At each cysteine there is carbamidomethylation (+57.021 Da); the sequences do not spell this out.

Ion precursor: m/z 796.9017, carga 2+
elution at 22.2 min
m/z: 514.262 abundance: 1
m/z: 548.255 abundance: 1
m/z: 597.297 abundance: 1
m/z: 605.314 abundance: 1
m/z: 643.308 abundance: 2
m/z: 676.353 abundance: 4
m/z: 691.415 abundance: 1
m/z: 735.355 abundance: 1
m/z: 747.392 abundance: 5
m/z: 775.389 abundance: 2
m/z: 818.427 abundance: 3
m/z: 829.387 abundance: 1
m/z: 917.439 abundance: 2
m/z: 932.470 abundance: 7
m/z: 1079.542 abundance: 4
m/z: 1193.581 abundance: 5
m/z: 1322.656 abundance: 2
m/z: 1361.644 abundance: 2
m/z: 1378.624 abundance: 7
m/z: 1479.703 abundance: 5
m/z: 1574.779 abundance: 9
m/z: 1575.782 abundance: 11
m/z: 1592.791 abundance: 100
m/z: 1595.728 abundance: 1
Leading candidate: LTGQNFNAAAEDTLK (0.99)
Monoisotopic mass: 1591.7842 Da; Mass error: +2.9 ppm; Intensity explained: 79%; Bonds covered: 8 of 14; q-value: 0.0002; Measured neutral mass: 1591.789 Da; Order not shown by the fragments: T2-Q4, E11-K15
Fragment annotation:
m/z 605.314: y_5
m/z 676.353: y_6
m/z 747.392: y_7
m/z 818.427: y_8
m/z 932.470: y_9
m/z 1079.542: y_10
m/z 1193.581: y_11
m/z 597.297: y_11^2
m/z 1479.703: y_14
m/z 514.262: b_5
m/z 917.439: b_9
m/z 1361.644: y_13-NH3
m/z 829.387: b_8-NH3
m/z 1592.791: p

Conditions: The sample was sourced from Phytophthora nicotianae. Conditions of this sample: material: zoospore flagella membrane fraction; time: zoospore stage; medium: V8 liquid medium, then 2% water agar for 7 days, zoospores released in water; extract: membrane-enriched (Mem-PER), SDS-PAGE gel band in-gel tryptic digest. Peptides were generated by digestion with trypsin. Spectra from timsTOF Pro.